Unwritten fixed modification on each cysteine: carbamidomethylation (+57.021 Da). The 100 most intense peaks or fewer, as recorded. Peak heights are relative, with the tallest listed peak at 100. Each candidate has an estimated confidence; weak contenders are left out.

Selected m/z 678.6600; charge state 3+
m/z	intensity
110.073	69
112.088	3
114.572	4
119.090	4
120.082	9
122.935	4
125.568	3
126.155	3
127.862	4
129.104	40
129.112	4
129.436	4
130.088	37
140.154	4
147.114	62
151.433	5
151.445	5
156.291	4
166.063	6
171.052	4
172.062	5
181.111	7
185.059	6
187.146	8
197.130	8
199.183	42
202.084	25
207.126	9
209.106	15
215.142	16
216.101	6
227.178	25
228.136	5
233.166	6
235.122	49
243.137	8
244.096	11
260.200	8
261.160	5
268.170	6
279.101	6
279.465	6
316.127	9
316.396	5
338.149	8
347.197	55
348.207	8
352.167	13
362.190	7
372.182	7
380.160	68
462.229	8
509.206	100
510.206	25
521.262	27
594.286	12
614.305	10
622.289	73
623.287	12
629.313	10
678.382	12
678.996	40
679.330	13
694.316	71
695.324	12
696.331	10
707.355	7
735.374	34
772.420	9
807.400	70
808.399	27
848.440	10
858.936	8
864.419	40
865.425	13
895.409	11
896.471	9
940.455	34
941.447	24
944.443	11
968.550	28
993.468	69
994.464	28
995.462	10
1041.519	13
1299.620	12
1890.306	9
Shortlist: {"[Acetyl]-EAHEIIEEPHITMDAEK": "99%"}
Mods: acetylation on the N-terminus; Calculated mass: 2032.9412 Da; Error: +8.3 ppm; Share of listed intensity explained: 73%; Backbone bonds with an ion: 12 of 16; Protein: Protein FAM221B (FAM221B, A6H8Z2); Species: Homo sapiens; Precursor neutral mass: 2032.958 Da
Marked peaks: 110.073 imm. H, 129.104 y(1)-H2O, 130.088 y(1)-NH3, 147.114 y(1), 172.062 b(1), 181.111 int AH-CO, 187.146 int IT-CO, 197.130 int IT-H2O, 199.183 int II-CO, 207.126 int PH-CO, 209.106 int AH, 215.142 int IT, 227.178 int II, 235.122 int PH, 243.137 int EI, 338.149 int AHE, 347.197 y(3), 348.207 int PHI, 352.167 a(3), 372.182 int IEE, 380.160 b(3), 462.229 y(4), 509.206 b(4), 510.206 b(4) 13C, 521.262 y(9)++, 622.289 b(5), 623.287 b(5) 13C, 694.316 y(6), 695.324 int PHITMD, 696.331 int PHITMD 13C, 735.374 b(6), 807.400 y(7), 808.399 y(7) 13C, 864.419 b(7), 865.425 b(7) 13C, 993.468 b(8), 994.464 b(8) 13C, 995.462 b(8) 13C2, 1041.519 y(9)

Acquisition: Sample from Homo sapiens. Digestion of the proteins employed trypsin. Fragmentation technique: HCD.